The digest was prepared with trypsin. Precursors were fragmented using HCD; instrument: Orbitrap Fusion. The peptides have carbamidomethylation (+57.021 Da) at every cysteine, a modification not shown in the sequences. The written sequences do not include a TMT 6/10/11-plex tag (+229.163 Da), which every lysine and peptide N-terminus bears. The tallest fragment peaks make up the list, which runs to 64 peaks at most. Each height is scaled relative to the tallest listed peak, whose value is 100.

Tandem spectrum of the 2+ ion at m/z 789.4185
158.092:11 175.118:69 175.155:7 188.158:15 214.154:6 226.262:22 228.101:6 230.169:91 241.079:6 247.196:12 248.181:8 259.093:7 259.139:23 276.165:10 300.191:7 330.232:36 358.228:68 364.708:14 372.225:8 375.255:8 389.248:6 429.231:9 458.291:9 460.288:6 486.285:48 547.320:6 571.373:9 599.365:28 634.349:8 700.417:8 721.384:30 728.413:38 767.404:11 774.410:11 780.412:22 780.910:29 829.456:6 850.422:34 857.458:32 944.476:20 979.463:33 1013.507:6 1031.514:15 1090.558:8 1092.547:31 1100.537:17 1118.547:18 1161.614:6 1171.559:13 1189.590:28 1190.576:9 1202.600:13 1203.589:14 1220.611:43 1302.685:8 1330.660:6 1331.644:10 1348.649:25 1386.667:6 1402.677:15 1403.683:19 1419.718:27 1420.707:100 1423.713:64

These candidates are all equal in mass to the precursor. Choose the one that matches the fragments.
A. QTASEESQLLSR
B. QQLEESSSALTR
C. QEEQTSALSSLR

Answer: B (QQLEESSSALTR). b and y ions with a match: 4 for A, 21 for B and 4 for C.

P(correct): 99%
Explained peaks: 175.118 is y1, 276.165 is y2, 389.248 is y3, 460.288 is y4, 547.320 is y5, 634.349 is y6, 721.384 is y7, 850.422 is y8, 979.463 is y9, 1092.547 is y10, 1220.611 is y11, 358.228 is b1, 486.285 is b2, 599.365 is b3, 728.413 is b4, 857.458 is b5, 944.476 is b6, 1031.514 is b7, 1118.547 is b8, 1189.590 is b9, 1302.685 is b10, 158.092 is y1-NH3, 259.139 is y2-NH3, 372.225 is y3-NH3, 1202.600 is y11-H2O, 1203.589 is y11-NH3, 1013.507 is b7-H2O, 1100.537 is b8-H2O, 1171.559 is b9-H2O, 330.232 is a1, 458.291 is a2, 571.373 is a3, 700.417 is a4, 829.456 is a5, 1090.558 is a8, 780.412 is parent-H2O(2+), 780.910 is parent-NH3(2+), 241.079 is internal EE-H2O, 259.093 is internal EE, 230.169 is whole tag